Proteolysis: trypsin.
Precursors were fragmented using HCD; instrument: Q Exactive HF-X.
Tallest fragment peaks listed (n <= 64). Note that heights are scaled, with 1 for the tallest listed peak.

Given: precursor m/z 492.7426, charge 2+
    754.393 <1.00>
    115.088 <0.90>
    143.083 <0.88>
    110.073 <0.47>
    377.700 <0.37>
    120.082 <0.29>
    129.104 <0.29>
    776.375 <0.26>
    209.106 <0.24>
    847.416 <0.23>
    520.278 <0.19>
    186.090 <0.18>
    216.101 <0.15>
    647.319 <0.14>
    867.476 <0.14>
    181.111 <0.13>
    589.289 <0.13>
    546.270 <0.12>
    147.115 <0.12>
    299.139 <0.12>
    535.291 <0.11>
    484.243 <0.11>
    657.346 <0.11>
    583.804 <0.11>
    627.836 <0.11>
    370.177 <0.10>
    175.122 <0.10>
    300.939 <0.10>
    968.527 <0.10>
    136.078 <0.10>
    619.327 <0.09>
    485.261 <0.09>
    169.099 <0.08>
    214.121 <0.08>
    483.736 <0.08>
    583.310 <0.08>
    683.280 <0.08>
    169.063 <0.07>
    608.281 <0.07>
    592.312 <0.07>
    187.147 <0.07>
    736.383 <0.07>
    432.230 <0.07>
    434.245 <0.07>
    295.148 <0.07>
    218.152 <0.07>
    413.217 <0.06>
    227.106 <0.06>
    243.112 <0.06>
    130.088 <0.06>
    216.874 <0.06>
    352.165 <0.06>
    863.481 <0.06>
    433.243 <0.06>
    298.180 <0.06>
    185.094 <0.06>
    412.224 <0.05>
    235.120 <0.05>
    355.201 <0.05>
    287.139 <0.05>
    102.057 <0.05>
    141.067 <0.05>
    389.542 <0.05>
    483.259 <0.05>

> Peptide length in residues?
8 residues.

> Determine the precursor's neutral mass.
In daltons, 983.471, from (m/z − 1.00728) × 2.

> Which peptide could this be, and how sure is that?
1. HASEQAWR - 99%

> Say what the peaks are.
- 110.073: immonium H
- 776.375: y6
- 209.106: b2
- 847.416: y7
- 181.111: a2
- 175.122: y1
- 483.736: p-H2O++
- 102.057: immonium E